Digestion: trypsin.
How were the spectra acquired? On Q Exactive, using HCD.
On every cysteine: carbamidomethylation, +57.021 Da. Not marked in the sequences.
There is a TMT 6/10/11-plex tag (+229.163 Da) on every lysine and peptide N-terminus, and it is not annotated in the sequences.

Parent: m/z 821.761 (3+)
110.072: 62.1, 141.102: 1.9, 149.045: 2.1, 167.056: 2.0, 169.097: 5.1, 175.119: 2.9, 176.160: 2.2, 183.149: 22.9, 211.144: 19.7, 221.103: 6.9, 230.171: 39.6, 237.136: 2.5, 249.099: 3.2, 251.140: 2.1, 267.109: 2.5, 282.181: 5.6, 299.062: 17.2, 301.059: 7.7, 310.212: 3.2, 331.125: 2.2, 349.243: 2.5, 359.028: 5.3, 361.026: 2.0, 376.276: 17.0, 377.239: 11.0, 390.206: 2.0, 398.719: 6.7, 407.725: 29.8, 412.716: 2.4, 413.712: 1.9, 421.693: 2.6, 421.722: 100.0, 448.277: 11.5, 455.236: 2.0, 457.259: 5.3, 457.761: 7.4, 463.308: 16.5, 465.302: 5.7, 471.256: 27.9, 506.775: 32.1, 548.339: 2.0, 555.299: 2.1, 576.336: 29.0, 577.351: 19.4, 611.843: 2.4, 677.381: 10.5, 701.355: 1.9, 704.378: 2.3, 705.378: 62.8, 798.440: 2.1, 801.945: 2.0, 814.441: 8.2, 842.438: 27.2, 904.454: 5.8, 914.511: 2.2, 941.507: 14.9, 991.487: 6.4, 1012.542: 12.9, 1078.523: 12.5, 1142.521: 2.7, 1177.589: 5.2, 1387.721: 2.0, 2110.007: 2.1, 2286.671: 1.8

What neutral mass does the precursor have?
First m/z − 1.00728, then × 3: 2462.261 Da.

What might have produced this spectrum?
FAQEHVAPLVSSM[Oxidation]DENSK
How sure: 99%
Competing matches: none

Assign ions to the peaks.
b5++ = 421.722, b4 = 705.378, imm(H) = 110.072, whole tag = 230.171, b7++ = 506.775, b3 = 576.336, b6++ = 471.256, b5 = 842.438, internal-PL-CO = 183.149, internal-PL = 211.144, y3 = 577.351, y1 = 376.276, y2 = 463.308, b6 = 941.507, b7 = 1012.542, y8-CH4SO = 1078.523, b2 = 448.277, b1 = 377.239, a4 = 677.381, a5 = 814.441, y7-CH4SO = 991.487, y6-CH4SO = 904.454, internal-APL = 282.181, y9-CH4SO = 1177.589, internal-AP = 169.097, internal-PLV = 310.212, internal-EH-H2O = 249.099, y8 = 1142.521, internal-EH = 267.109, internal-HV = 237.136, a1 = 349.243, b9++ = 611.843, b5-H2O++ = 412.716, internal-ENS = 331.125, b8++ = 555.299, a3 = 548.339, y11-CH4SO = 1387.721, internal-AP-CO = 141.102

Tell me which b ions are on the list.
b1, b2, b3, b4, b5, b6, b7, b8 and b9.

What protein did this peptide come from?
Short/branched chain specific acyl-CoA dehydrogenase, mitochondrial (Acadsb, Q9DBL1), residues 71 to 88.

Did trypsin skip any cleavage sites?
Zero.